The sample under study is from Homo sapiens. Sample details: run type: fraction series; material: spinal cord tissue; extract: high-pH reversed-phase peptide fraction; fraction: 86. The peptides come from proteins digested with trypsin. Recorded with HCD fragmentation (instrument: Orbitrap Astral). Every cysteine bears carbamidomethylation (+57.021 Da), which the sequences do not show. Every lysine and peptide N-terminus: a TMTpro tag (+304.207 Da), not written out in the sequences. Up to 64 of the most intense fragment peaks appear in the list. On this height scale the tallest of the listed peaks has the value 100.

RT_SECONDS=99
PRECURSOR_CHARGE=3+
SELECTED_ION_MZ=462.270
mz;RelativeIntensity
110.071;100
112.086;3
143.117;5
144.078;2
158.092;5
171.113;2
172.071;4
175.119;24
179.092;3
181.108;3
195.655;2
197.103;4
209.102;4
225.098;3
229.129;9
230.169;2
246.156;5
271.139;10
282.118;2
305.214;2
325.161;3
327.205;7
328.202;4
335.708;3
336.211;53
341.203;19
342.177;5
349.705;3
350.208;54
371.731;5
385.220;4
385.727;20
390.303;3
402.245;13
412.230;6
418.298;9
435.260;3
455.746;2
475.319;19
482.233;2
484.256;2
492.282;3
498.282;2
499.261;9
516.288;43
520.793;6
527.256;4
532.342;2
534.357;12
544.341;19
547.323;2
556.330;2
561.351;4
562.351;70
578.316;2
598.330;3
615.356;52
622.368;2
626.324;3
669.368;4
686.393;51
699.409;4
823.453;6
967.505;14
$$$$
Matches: {"IGSHAVNGVAR": "99%"}
PTMs: only the fixed ones; Formula: C53[13C]7H102N18[15N]2O17; Monoisotopic mass: 1383.7907 Da; Intensity explained: 85%; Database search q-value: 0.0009; From protein: Glycogen phosphorylase, brain form (PYGB, P11216); Protein positions: 448-458; Observed mass: 1383.788 Da; Specificity: one end was not made by the enzyme
Identified fragments:
H immonium 110.071
b3 562.351
b4^2 350.208
y6 615.356
y7 686.393
y5 516.288
y1 175.119
b5^2 385.727
b4-18^2 341.203
b3-18 544.341
b2 475.319
y10 967.505
y4 402.245
a3 534.357
int. VNG 271.139
y2-17 229.129
y5-17 499.261
b1 418.298
y8^2 412.230
y8 823.453
b8^2 520.793
y2 246.156
int. AVNG 342.177
y1-17 158.092
int. AV-28 143.117
int. NG 172.071
b4 699.409
y7-17 669.368
int. SH-28 197.103
int. HA 209.102
y4-17 385.220
b7^2 492.282
y6-17 598.330
a1 390.303
int. HA-28 181.108
R-17 immonium 112.086
b6^2 435.260
int. SH 225.098
intact tag 305.214
int. GSH 282.118
int. NG-28 144.078
y9^2 455.746
int. AV 171.113
y10^2 484.256